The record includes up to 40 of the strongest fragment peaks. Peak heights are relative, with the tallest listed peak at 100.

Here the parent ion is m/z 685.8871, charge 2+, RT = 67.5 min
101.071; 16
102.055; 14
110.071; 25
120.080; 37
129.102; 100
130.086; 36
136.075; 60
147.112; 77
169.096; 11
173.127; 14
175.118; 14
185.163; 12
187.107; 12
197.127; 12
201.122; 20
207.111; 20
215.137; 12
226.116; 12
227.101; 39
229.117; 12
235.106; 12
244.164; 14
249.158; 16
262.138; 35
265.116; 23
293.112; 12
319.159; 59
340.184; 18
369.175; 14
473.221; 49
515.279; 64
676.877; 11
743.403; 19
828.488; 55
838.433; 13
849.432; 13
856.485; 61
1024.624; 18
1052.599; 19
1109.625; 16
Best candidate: RTGEVLSIPVGDK
Confidence: 0.99
PTMs: none | Theoretical neutral mass: 1369.7565 Da | Cleavages seen: 5 of 12 | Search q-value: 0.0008 | Measured neutral mass: 1369.760 Da
Peak labels:
| m/z | ion |
|---|---|
| 129.102 | y1-H2O |
| 147.112 | y1 |
| 515.279 | y5 |
| 856.485 | b8 |
| 319.159 | y3 |
| 828.488 | a8 |
| 130.086 | y1-NH3 |
| 262.138 | y2 |
| 201.122 | internal-LS |
| 1052.599 | b10 |
| 743.403 | b7 |
| 1109.625 | b11 |
| 102.055 | imm. E |
| 173.127 | internal-LS-CO |
| 369.175 | internal-PVGD |
| 197.127 | internal-PV |
| 229.117 | internal-EV |
| 676.877 | precursor-H2O++ |

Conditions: Conditions of this sample: organism: Homo sapiens; material: dental calculus (archaeological). The protease used was trypsin. Fragment spectra were generated by HCD and measured on Q Exactive Plus.